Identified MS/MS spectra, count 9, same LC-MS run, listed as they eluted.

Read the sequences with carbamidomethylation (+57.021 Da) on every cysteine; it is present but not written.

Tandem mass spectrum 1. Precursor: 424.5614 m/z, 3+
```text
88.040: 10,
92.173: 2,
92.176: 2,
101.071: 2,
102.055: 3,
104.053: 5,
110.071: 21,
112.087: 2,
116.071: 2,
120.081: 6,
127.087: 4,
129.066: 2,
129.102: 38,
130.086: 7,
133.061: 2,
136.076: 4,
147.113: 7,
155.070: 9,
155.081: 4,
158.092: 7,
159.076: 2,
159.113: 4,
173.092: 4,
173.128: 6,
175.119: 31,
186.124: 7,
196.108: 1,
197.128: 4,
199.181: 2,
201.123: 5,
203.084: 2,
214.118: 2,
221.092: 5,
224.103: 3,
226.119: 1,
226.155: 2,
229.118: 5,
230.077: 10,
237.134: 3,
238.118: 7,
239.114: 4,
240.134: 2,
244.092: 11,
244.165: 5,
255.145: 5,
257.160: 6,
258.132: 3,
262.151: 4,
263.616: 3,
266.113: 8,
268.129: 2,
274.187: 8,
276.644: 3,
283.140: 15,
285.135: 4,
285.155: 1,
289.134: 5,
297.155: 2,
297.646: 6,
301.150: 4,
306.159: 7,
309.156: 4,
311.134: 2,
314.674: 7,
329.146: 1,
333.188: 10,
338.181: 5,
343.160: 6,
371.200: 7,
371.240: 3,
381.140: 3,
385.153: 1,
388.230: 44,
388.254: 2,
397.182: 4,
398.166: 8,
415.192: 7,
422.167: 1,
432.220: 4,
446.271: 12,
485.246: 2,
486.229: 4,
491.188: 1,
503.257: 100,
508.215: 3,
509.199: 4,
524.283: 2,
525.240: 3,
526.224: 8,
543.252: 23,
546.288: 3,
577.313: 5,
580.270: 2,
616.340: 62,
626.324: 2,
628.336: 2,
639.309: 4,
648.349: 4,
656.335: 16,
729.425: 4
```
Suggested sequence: NGKDQIIDNVR, 99%
Monoisotopic mass: 1270.6630 Da
Precursor error: -0.5 ppm
Intensity explained: 59%
Cleavages seen: 7 of 10
Annotation: 88.040 (immonium D); 101.071 (immonium Q); 112.087 (immonium R-NH3); 158.092 (y1-NH3); 175.119 (y1); 186.124 (int. GK); 201.123 (int. ID-CO); 214.118 (int. NV); 229.118 (int. ID); 230.077 (int. DN); 244.092 (int. DQ); 257.160 (y2-NH3); 263.616 (b5-NH3^2); 274.187 (y2); 283.140 (b3-NH3); 301.150 (int. GKD); 329.146 (int. DNV); 343.160 (int. IDN); 371.200 (y3-NH3); 388.230 (y3); 397.182 (b4-H2O); 398.166 (b4-NH3); 415.192 (b4); 485.246 (y4-H2O); 486.229 (y4-NH3); 503.257 (y4); 525.240 (b5-H2O); 526.224 (b5-NH3); 543.252 (b5); 616.340 (y5); 628.336 (a6); 639.309 (b6-NH3); 656.335 (b6); 729.425 (y6)

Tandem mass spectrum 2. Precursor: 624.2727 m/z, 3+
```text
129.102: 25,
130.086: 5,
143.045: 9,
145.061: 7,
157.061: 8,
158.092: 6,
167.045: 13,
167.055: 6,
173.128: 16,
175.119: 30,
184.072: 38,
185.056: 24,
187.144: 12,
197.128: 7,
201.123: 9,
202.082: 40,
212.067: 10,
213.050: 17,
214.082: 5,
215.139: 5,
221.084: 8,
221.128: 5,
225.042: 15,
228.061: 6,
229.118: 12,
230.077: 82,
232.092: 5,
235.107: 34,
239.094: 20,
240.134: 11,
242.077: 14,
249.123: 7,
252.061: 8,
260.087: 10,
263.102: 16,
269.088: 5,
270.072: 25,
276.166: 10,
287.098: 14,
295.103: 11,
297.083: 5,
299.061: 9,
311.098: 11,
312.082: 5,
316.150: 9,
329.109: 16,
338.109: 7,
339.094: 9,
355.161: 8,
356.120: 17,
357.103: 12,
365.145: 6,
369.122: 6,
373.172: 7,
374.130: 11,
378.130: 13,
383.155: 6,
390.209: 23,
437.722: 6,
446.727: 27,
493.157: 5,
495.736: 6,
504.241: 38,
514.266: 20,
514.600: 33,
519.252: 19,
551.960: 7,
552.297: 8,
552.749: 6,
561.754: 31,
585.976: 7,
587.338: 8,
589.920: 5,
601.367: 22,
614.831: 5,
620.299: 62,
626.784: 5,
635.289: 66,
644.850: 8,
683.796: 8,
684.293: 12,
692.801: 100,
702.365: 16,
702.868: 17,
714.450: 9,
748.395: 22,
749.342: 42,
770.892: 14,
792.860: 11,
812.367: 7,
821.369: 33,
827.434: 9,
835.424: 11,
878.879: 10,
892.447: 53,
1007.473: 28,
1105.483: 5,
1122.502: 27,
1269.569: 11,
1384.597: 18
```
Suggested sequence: NDGSIDFDDGSKTENTR, 99%
Monoisotopic mass: 1869.7977 Da
Precursor error: -0.8 ppm
Intensity explained: 67%
Cleavages seen: 16 of 16
Annotation: 145.061 (int. GS); 158.092 (y1-NH3); 173.128 (int. SI-CO); 175.119 (y1); 201.123 (int. SI); 202.082 (a2); 212.067 (b2-H2O); 213.050 (b2-NH3); 229.118 (int. ID); 230.077 (b2); 235.107 (int. DF-CO); 242.077 (int. DGS-H2O); 260.087 (int. DGS); 263.102 (int. DF); 269.088 (b3-H2O); 270.072 (b3-NH3); 276.166 (y2); 287.098 (b3); 316.150 (int. SID); 356.120 (b4-H2O); 357.103 (b4-NH3); 373.172 (int. DGSI); 374.130 (b4); 378.130 (int. DFD); 390.209 (y3); 437.722 (y8-H2O^2); 446.727 (y8^2); 493.157 (int. DFDD); 504.241 (y9^2); 519.252 (y4); 552.749 (y10-H2O^2); 561.754 (y10^2); 620.299 (y5); 635.289 (y11^2); 683.796 (y12-H2O^2); 684.293 (y12-NH3^2); 692.801 (y12^2); 748.395 (y6); 749.342 (y13^2); 792.860 (y14^2); 812.367 (y15-H2O^2); 821.369 (y15^2); 835.424 (y7); 878.879 (y16^2); 892.447 (y8); 1007.473 (y9); 1105.483 (y10-NH3); 1122.502 (y10); 1269.569 (y11); 1384.597 (y12)

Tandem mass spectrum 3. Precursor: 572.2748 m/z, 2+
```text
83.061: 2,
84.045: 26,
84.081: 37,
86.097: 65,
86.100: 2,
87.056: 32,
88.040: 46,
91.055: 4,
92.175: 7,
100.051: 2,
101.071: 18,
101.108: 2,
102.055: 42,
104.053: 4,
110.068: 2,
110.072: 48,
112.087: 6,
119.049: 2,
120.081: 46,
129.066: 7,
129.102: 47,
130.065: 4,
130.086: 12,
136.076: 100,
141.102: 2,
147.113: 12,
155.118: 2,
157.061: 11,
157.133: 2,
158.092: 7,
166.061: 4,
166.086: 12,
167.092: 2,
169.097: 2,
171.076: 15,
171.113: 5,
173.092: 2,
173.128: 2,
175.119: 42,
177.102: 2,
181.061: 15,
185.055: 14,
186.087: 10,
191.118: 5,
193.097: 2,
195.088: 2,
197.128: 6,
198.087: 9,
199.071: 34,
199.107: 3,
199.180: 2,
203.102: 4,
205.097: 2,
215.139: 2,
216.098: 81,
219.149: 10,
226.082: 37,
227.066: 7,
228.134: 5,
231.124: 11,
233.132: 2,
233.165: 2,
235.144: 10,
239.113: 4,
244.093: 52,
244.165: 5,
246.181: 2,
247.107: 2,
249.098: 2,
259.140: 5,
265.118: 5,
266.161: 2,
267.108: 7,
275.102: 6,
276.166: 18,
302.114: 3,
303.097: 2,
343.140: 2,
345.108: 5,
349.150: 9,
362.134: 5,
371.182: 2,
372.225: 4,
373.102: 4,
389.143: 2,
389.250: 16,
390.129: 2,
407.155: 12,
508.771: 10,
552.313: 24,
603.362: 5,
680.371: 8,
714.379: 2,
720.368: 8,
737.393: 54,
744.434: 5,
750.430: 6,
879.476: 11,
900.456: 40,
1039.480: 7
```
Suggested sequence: NEYGQYLTR, 99%
Monoisotopic mass: 1142.5356 Da
Precursor error: -0.5 ppm
Intensity explained: 55%
Cleavages seen: 7 of 8
Annotation: 84.045 (immonium E-H2O); 86.097 (immonium L/I); 87.056 (a1); 101.071 (immonium Q); 102.055 (immonium E); 112.087 (immonium R-NH3); 136.076 (immonium Y); 158.092 (y1-NH3); 175.119 (y1); 186.087 (int. GQ); 197.128 (int. LT-H2O); 215.139 (int. LT); 216.098 (a2); 226.082 (b2-H2O); 227.066 (b2-NH3); 244.093 (b2); 259.140 (y2-NH3); 276.166 (y2); 349.150 (int. YGQ); 372.225 (y3-NH3); 389.143 (b3-H2O); 389.250 (y3); 390.129 (b3-NH3); 407.155 (b3); 552.313 (y4); 680.371 (y5); 720.368 (y6-NH3); 737.393 (y6); 900.456 (y7)

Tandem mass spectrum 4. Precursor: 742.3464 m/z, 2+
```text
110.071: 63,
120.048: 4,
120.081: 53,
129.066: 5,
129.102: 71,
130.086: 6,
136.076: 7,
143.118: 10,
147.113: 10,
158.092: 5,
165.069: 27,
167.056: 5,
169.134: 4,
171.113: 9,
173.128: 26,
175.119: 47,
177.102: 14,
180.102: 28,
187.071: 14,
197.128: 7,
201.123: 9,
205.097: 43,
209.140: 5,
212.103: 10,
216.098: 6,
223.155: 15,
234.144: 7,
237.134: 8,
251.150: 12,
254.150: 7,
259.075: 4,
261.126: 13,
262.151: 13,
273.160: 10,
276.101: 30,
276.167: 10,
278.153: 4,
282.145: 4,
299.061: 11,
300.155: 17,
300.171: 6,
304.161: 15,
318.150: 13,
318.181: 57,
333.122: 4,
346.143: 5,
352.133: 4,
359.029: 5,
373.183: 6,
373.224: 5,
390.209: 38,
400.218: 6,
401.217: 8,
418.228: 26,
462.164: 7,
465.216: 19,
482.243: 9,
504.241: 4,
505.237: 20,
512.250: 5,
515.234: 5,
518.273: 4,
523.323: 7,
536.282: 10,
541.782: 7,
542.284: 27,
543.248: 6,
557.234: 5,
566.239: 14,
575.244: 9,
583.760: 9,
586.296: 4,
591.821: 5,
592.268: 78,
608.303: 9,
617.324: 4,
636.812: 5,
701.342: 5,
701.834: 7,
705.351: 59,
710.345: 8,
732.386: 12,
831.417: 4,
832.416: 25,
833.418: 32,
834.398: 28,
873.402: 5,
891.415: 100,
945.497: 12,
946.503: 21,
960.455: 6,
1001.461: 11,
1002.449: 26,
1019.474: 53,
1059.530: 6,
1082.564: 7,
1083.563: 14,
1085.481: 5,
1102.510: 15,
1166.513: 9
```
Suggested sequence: FGLM(ox)QGEISDNTR, 99%
Monoisotopic mass: 1482.6773 Da
Precursor error: +0.6 ppm
Intensity explained: 55%
Cleavages seen: 11 of 12
Annotation: 120.081 (immonium F); 143.118 (int. GL-CO); 158.092 (y1-NH3); 171.113 (int. GL); 173.128 (int. IS-CO); 175.119 (y1); 177.102 (a2); 201.123 (int. IS); 205.097 (b2); 216.098 (int. NT); 261.126 (int. LM(ox)); 276.101 (int. M(ox)Q); 276.167 (y2); 300.171 (b3-H2O); 318.150 (int. GLM(ox)); 318.181 (b3); 333.122 (int. M(ox)QG); 373.183 (y3-NH3); 390.209 (y3); 401.217 (b4-CH4SO); 462.164 (int. M(ox)QGE); 465.216 (b4); 505.237 (y4); 575.244 (y5-NH3); 583.760 (y10^2); 586.296 (b6-CH4SO); 592.268 (y5); 705.351 (y6); 710.345 (p-CH4SO^2); 834.398 (y7); 873.402 (y8-H2O); 891.415 (y8); 1001.461 (y9-H2O); 1002.449 (y9-NH3); 1019.474 (y9); 1102.510 (y10-CH4SO); 1166.513 (y10)
Another precursor seems to contribute: EGLVHISQIAEER/2 at m/z 740.89, with 187.071 (b2); 300.155 (b3); 304.161 (y2); 504.241 (y4); 536.282 (b5); 617.324 (y5); 832.416 (y7); 945.497 (y8); 1082.564 (y9)

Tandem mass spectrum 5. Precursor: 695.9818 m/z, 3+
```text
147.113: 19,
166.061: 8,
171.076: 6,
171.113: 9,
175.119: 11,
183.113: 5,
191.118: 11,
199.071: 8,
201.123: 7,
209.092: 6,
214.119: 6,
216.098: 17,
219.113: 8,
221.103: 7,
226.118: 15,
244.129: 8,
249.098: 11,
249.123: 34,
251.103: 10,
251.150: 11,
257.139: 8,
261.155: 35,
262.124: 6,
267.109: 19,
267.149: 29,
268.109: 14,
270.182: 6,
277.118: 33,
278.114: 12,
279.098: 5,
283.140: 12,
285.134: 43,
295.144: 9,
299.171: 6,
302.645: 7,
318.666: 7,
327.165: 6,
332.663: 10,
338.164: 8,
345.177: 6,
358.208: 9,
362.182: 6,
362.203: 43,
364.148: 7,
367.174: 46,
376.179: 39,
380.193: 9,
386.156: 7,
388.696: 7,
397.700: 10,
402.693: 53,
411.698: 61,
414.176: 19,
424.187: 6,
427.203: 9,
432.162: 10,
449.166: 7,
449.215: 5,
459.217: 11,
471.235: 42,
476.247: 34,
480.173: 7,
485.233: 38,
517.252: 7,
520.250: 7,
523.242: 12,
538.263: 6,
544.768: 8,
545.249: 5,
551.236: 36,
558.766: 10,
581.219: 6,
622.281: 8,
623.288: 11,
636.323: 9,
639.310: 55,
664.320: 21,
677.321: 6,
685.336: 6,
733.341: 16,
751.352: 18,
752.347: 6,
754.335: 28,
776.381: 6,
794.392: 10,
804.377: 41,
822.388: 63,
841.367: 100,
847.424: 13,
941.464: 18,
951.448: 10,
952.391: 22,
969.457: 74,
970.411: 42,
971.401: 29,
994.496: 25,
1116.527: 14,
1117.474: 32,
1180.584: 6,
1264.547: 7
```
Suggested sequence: FHEHLSAFFESDYNTNK, 99%
Monoisotopic mass: 2084.9228 Da
Precursor error: +0.4 ppm
Intensity explained: 78%
Cleavages seen: 15 of 16
Annotation: 147.113 (y1); 183.113 (int. LS-H2O); 191.118 (int. AF-CO); 201.123 (int. LS); 216.098 (int. NT); 219.113 (int. AF); 244.129 (y2-NH3); 249.098 (int. HE-H2O); 249.123 (int. FE-CO); 251.103 (int. DY-CO); 251.150 (int. HL); 257.139 (a2); 261.155 (y2); 267.109 (int. HE); 267.149 (int. FF-CO); 277.118 (int. FE); 278.114 (int. YN); 279.098 (int. DY); 285.134 (b2); 295.144 (int. FF); 332.663 (b5^2); 345.177 (y3-NH3); 362.182 (int. EHL-H2O); 362.203 (y3); 364.148 (int. FES); 367.174 (b6-H2O^2); 376.179 (b6^2); 380.193 (int. EHL); 402.693 (b7-H2O^2); 411.698 (b7^2); 414.176 (b3); 424.187 (int. FFE); 459.217 (y4-NH3); 476.247 (y4); 480.173 (int. SDYN); 485.233 (b8^2); 517.252 (int. HEHL); 523.242 (a4); 551.236 (b4); 558.766 (b9^2); 622.281 (y5-NH3); 623.288 (b10^2); 636.323 (a5); 639.310 (y5); 664.320 (b5); 733.341 (b6-H2O); 751.352 (b6); 754.335 (y6); 794.392 (a7); 804.377 (b7-H2O); 822.388 (b7); 841.367 (y7); 941.464 (a8); 951.448 (b8-H2O); 952.391 (y8-H2O); 969.457 (b8); 970.411 (y8); 1116.527 (b9); 1117.474 (y9); 1264.547 (y10)

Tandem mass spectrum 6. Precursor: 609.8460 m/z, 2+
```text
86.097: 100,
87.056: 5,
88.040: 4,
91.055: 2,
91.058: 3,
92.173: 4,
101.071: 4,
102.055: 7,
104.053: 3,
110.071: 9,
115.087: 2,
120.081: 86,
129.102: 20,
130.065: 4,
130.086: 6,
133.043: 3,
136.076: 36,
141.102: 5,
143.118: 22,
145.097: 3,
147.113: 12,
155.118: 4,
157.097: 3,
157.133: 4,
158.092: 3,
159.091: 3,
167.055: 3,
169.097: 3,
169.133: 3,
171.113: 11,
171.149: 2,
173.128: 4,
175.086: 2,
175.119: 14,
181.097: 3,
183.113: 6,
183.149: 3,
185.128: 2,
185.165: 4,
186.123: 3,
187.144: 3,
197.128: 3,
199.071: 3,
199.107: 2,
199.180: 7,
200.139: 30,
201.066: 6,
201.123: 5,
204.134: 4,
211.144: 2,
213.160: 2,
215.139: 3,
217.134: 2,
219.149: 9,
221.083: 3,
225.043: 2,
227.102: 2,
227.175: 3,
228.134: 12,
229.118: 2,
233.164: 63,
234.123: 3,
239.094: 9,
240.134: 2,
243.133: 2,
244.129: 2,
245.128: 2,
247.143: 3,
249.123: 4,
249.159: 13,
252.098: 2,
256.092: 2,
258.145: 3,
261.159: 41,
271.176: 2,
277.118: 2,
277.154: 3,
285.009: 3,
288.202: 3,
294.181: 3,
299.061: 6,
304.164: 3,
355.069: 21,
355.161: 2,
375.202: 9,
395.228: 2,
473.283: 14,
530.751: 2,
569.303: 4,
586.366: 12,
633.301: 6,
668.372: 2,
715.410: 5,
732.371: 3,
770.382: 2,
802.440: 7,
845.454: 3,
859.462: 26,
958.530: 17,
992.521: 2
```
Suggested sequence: LFVGSEIGQLR, 99%
Monoisotopic mass: 1217.6768 Da
Precursor error: +0.5 ppm
Intensity explained: 57%
Cleavages seen: 8 of 10
Annotation: 86.097 (immonium L/I); 101.071 (immonium Q); 102.055 (immonium E); 120.081 (immonium F); 129.102 (int. VG-CO); 143.118 (int. IG-CO); 157.097 (int. VG); 158.092 (y1-NH3); 171.113 (int. IG); 175.119 (y1); 215.139 (int. EI-CO); 219.149 (int. FV-CO); 233.164 (a2); 243.133 (int. EI); 244.129 (int. VGS); 247.143 (int. FV); 261.159 (b2); 271.176 (y2-NH3); 288.202 (y2); 304.164 (int. FVG); 473.283 (y4); 586.366 (y5); 715.410 (y6); 802.440 (y7); 859.462 (y8); 958.530 (y9)

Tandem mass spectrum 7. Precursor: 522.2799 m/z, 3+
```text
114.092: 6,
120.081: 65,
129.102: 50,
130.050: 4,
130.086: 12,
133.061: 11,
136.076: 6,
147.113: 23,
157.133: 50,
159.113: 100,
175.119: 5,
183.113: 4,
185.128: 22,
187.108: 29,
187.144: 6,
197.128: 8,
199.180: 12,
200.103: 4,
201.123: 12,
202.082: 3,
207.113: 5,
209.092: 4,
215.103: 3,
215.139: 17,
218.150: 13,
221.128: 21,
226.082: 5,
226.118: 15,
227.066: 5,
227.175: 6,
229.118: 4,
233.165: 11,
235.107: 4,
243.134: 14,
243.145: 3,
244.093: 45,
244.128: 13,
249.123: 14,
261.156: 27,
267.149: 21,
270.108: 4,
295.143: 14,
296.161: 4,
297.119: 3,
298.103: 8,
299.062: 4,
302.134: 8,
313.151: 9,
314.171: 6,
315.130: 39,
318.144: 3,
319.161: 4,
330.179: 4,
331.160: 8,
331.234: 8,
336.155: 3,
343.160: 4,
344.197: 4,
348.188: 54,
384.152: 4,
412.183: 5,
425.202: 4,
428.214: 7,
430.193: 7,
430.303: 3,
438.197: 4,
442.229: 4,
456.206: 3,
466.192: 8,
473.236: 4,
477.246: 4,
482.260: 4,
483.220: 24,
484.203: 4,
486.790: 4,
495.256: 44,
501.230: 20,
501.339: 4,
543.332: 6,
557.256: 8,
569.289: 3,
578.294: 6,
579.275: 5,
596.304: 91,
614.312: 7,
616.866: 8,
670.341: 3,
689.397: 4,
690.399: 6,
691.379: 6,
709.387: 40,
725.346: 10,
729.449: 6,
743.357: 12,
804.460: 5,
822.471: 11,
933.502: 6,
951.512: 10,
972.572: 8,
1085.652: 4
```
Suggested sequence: SVDQALEILTFSNK, 99%
Monoisotopic mass: 1563.8144 Da
Precursor error: +2.2 ppm
Intensity explained: 73%
Cleavages seen: 12 of 13
Annotation: 120.081 (immonium F); 129.102 (y1-H2O); 130.086 (y1-NH3); 147.113 (y1); 159.113 (a2); 187.108 (b2); 187.144 (int. LT-CO); 197.128 (int. LT-H2O); 199.180 (int. IL-CO); 200.103 (int. QA); 202.082 (int. SN); 207.113 (int. FS-CO); 215.103 (int. VD); 215.139 (int. LT); 221.128 (int. TF-CO); 227.175 (int. IL); 235.107 (int. FS); 243.134 (int. LE); 243.145 (y2-H2O); 244.093 (int. DQ); 244.128 (y2-NH3); 249.123 (int. TF); 261.156 (y2); 296.161 (int. ALE-H2O); 302.134 (b3); 314.171 (int. ALE); 315.130 (int. DQA); 318.144 (int. TFS-H2O); 330.179 (y3-H2O); 331.160 (y3-NH3); 336.155 (int. TFS); 343.160 (int. VDQ); 348.188 (y3); 412.183 (b4-H2O); 428.214 (int. DQAL); 430.193 (b4); 442.229 (int. QALE); 473.236 (a5); 477.246 (y4-H2O); 483.220 (b5-H2O); 484.203 (b5-NH3); 495.256 (y4); 501.230 (b5); 578.294 (y5-H2O); 579.275 (y5-NH3); 596.304 (y5); 614.312 (b6); 691.379 (y6-H2O); 709.387 (y6); 725.346 (b7-H2O); 743.357 (b7); 804.460 (y7-H2O); 822.471 (y7); 933.502 (y8-H2O); 951.512 (y8)
Another precursor seems to contribute: ALFFIDKDLAVLAK/3 at m/z 521.98, with 185.128 (b2); 218.150 (y2); 331.234 (y3); 430.303 (y4); 501.339 (y5); 729.449 (y7); 972.572 (y9); 1085.652 (y10)

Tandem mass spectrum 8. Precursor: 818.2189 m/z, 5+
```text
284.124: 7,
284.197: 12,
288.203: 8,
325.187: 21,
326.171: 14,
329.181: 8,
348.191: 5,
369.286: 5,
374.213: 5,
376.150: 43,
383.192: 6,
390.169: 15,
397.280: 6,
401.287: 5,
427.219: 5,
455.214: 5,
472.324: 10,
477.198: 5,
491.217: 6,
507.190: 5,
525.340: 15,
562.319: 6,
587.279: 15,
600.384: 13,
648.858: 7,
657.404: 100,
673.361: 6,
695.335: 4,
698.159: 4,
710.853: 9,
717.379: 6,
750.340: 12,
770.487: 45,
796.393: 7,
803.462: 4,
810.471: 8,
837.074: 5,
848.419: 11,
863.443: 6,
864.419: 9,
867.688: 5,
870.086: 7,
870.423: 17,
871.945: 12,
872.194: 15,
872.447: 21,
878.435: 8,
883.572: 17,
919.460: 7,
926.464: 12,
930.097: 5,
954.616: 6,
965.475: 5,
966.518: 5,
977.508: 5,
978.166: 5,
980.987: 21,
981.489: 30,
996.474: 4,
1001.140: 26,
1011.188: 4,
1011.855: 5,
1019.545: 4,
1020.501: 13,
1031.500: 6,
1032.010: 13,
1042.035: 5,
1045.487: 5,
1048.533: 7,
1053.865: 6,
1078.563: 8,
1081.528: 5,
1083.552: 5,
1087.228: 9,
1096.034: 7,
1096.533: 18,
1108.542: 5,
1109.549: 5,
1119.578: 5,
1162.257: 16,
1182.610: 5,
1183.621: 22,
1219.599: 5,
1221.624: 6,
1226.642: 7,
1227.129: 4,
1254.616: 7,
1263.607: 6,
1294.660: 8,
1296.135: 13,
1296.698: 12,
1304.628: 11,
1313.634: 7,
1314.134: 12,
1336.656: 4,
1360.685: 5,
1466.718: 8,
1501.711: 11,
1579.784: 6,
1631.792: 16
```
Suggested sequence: ITQPYPEVEVETIHSAQSLISEFKEHQYQLSNITK, 90%
Monoisotopic mass: 4086.0586 Da
Precursor error: -0.1 ppm
Intensity explained: 12%
Cleavages seen: 9 of 34
Annotation: 325.187 (b3-H2O); 326.171 (b3-NH3); 390.169 (int. YPE); 455.214 (int. PEVE); 562.319 (y5); 803.462 (y7); 863.443 (y22^3); 926.464 (y15^2); 966.518 (y8); 1053.865 (y27^3); 1162.257 (y30^3); 1182.610 (y20^2); 1294.660 (y22^2); 1360.685 (y11)
Another precursor seems to contribute: TLNLQNTHFANVHGLDRDDLYSTPYDMALIGQALIR/5 at m/z 818.02, with 288.203 (y2); 329.181 (b3); 401.287 (y3); 472.324 (y4); 600.384 (y5); 657.404 (y6); 770.487 (y7); 883.572 (y8); 1254.616 (b11)

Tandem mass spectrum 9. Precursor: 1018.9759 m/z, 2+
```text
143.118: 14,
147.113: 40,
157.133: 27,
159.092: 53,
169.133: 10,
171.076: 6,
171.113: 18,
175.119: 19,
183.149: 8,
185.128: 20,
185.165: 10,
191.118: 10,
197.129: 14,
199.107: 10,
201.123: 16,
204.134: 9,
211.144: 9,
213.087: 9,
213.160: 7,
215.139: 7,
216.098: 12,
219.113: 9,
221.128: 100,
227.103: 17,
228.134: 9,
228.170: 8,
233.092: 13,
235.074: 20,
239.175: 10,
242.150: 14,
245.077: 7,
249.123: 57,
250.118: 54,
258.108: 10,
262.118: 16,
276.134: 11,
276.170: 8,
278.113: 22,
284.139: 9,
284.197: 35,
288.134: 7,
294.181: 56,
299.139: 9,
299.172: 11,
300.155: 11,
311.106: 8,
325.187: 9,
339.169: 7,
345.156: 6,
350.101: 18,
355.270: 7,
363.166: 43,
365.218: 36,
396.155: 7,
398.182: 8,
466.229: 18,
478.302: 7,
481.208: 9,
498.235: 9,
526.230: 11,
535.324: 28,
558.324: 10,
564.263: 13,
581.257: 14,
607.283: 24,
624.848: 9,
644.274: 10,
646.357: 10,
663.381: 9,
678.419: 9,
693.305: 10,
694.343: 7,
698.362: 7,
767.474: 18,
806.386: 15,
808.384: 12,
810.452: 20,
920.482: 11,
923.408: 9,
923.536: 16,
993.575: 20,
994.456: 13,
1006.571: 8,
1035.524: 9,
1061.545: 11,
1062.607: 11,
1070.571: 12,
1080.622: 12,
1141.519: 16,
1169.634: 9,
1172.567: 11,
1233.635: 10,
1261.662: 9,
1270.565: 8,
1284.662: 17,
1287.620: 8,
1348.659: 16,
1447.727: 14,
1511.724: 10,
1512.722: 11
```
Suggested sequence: TFNYYDYM(ox)LFQGIAFK, 99%
Monoisotopic mass: 2035.9390 Da
Precursor error: -0.9 ppm
Intensity explained: 38%
Cleavages seen: 14 of 15
Annotation: 147.113 (y1); 221.128 (a2); 242.150 (int. GIA); 249.123 (b2); 276.170 (y2-H2O); 294.181 (y2); 299.172 (int. QGI); 345.156 (b3-H2O); 363.166 (b3); 365.218 (y3); 478.302 (y4); 498.235 (a4); 526.230 (b4); 535.324 (y5); 646.357 (y6-NH3); 663.381 (y6); 810.452 (y7); 923.536 (y8); 1006.571 (y9-CH4SO); 1070.571 (y9); 1169.634 (y10-CH4SO); 1233.635 (y10); 1284.662 (y11-CH4SO); 1348.659 (y11); 1447.727 (y12-CH4SO); 1511.724 (y12); 1512.722 (y12 M+1)
Another precursor seems to contribute: LGIVKPWNATWFASSQEFADNLDGDFK/3 at m/z 1019.50, with 171.113 (b2); 284.197 (b3); 466.229 (y4); 581.257 (y5); 694.343 (y6); 808.384 (y7); 923.408 (y8); 1080.622 (b10); 1141.519 (y10); 1270.565 (y11)

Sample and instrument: The origin of the sample is Aliivibrio salmonicida LFI1238. Experimental condition: strain: LFI1238; medium: minimal medium with 1% beta-chitin as sole carbon source; time: mid-exponential phase. Protease used: trypsin. Data were collected with HCD fragmentation on Q Exactive.